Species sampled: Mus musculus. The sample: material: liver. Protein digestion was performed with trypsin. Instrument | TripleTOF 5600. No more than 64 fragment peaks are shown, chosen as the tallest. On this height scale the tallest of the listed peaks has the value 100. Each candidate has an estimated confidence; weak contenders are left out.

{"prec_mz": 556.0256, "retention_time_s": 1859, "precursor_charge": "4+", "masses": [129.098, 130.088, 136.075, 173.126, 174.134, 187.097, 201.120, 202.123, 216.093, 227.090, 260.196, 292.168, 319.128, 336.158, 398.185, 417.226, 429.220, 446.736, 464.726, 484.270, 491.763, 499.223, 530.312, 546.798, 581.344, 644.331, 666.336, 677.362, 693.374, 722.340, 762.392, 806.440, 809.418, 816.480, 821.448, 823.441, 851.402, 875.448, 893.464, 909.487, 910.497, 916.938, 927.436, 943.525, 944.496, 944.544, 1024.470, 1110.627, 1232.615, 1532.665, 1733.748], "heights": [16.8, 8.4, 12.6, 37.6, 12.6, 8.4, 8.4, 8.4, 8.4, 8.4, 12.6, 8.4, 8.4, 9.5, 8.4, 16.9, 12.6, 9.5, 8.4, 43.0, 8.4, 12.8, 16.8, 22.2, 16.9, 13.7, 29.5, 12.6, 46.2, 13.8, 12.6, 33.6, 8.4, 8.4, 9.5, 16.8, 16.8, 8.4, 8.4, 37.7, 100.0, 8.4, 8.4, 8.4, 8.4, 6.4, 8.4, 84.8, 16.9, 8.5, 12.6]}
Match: YKPVC[Carbamidomethyl]NQVEC[Carbamidomethyl]HLYLNQR
Probability correct: 99%
Mods: carbamidomethylation on C5 and carbamidomethylation on C10
Molecular formula: C96H149N29O28S2
Explained intensity: 18%
Bond coverage: 8 of 16
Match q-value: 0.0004
Measured neutral mass: 2220.073 Da
Stretches of unproven order: Y1-K2, V4-Q7, E9-C10, H11-L12, N15-R17
Identified fragments: y3 +NQR 417.226, y4 +L 530.312, y5 +Y 693.374, y7 +HL 943.525, y9 +EC[Carbamidomethyl] 1232.615, y10++ +V 666.336, y14++ 916.938, b2 +YK 292.168, imm Y 136.075